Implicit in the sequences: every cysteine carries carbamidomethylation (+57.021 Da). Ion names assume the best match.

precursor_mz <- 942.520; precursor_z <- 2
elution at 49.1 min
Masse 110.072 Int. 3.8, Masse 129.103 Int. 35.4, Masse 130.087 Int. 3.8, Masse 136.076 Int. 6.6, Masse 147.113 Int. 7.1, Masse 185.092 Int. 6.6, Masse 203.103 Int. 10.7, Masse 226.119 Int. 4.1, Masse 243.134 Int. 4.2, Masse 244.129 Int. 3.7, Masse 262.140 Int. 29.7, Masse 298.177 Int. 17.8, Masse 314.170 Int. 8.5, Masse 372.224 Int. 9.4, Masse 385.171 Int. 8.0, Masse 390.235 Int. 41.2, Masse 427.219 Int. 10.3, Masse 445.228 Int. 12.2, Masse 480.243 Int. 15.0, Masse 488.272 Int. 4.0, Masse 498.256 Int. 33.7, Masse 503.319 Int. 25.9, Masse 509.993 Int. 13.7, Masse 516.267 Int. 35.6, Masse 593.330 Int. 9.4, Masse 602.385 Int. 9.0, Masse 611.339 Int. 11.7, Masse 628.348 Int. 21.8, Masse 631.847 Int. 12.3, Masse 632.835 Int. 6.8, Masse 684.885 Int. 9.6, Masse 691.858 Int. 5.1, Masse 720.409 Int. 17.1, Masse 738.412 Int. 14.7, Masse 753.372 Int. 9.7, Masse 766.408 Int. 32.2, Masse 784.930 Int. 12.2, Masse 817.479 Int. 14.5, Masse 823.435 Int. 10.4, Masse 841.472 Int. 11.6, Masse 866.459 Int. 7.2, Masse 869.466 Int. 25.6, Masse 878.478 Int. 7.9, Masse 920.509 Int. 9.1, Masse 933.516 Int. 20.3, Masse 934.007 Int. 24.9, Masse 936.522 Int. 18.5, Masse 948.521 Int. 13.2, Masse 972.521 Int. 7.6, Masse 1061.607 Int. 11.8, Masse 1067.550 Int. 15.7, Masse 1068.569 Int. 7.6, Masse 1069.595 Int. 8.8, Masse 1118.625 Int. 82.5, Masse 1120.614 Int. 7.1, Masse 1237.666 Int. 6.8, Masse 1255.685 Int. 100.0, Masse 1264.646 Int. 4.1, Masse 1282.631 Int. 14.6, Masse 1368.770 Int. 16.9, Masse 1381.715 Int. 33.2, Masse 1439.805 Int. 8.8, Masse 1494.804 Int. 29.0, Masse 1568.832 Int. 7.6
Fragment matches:
ion	m/z
y1	147.113
y2	262.140
y3	390.235
y4	503.319
y5	602.385
y7	817.479
y8	948.521
y9	1061.607
y10	1118.625
y11	1255.685
y11++	628.348
y12	1368.770
y12++	684.885
y13	1439.805
y13++	720.409
y14	1568.832
y14++	784.930
y15++	841.472
b2	203.103
b4	445.228
b5	516.267
b7	766.408
b8	823.435
b9	936.522
b10	1067.550
b13	1381.715
b14	1494.804
b16++	869.466
y1-H2O	129.103
y1-NH3	130.087
y2-H2O	244.129
y3-H2O	372.224
y11-H2O	1237.666
b2-H2O	185.092
b3-H2O	298.177
b4-H2O	427.219
b5-H2O	498.256
b6-H2O	611.339
b12-H2O	1264.646
a5	488.272
a7	738.412
precursor-H2O++	933.516
precursor-NH3++	934.007
internal IE	243.134
internal IEA	314.170
Imm-H	110.072
Leading candidate: TTIEAIHGLMSQVIKDK - very strong, 99%
PTMs: none
Calculated monoisotopic mass: 1883.0186 Da
Cleavages seen: 14 of 16
From protein: COP9 signalosome complex subunit 5 (COPS5, Q92905)
Location: 310-326
Protein's organism: Homo sapiens
Observed mass: 1883.025 Da
Order not fixed by the main ion series: S11-Q12

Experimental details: Sample origin: Homo sapiens. The protease used was trypsin. Dissociation method: HCD.